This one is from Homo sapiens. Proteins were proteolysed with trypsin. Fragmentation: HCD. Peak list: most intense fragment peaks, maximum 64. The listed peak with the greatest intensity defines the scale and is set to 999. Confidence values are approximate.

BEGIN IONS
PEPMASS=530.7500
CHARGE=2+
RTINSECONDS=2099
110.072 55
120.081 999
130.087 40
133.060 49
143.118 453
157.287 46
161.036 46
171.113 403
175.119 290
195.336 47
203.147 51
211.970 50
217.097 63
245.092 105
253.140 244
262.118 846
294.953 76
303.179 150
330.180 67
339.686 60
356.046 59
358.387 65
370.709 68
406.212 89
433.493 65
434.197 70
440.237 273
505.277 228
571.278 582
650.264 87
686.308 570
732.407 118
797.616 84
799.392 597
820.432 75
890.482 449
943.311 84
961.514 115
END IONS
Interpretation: FNLDMHQR
Estimated confidence: fairly high
Modified residues: none | Chemical formula: C45H69N15O13S | Calculated mass: 1059.4920 Da | Matched intensity: 57% | Backbone bonds with an ion: 6 of 7 | Precursor neutral mass: 1059.485 Da | Residues the ladder does not order: F1-N2
Peak labels:
imm(F): 120.08
b_2: 262.12
y_6: 799.39
y_4: 571.28
y_5: 686.31
y_1: 175.12
y_3: 440.24
y_2: 303.18
b_2-NH3: 245.09
imm(H): 110.07